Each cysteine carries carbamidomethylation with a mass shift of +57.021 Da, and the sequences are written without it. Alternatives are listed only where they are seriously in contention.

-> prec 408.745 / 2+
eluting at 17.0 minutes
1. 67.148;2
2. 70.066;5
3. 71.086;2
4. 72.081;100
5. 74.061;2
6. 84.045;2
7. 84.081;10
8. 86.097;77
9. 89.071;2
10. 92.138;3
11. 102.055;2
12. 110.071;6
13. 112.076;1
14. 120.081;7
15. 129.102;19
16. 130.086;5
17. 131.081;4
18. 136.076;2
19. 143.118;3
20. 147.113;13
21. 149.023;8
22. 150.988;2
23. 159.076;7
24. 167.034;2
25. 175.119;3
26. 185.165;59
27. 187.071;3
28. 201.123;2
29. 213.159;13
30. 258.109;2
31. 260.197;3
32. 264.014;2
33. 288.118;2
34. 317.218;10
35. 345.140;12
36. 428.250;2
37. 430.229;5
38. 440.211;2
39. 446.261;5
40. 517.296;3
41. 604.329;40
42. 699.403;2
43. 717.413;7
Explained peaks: {"Imm-V": 72.08, "Imm-E-H2O": 84.05, "Imm-K-NH3": 84.08, "Imm-L/I": 86.10, "Imm-E": 102.06, "y1-H2O": 129.10, "y1-NH3": 130.09, "int SA-CO": 131.08, "y1": 147.11, "int SA": 159.08, "a2": 185.17, "int EG": 187.07, "int LS": 201.12, "b2": 213.16, "int AEG": 258.11, "y2": 260.20, "int SAE": 288.12, "y3": 317.22, "int SAEG": 345.14, "y4-H2O": 428.25, "y4": 446.26, "y5": 517.30, "y6": 604.33, "y7-H2O": 699.40, "y7": 717.41}
Ranking:
- VLSAEGIK: very strong, 99%
Formula: C36H65N9O12
Calculated mass: 815.4753 Da
Bonds covered: 7 of 7
From protein: Probable transaldolase (fsa, C7GDM0)
Protein positions: 98-105
Protein's organism: Roseburia intestinalis
Residues whose order the peaks leave open: none

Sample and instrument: The specimen is from Roseburia intestinalis L1-82. Conditions of this sample: strain: L1-82; genome: PRJNA30005; medium: YCFA with 0.5% glucose; time: mid-exponential phase. The sample was digested using trypsin. Mass spectrometer Q Exactive, fragmentation HCD.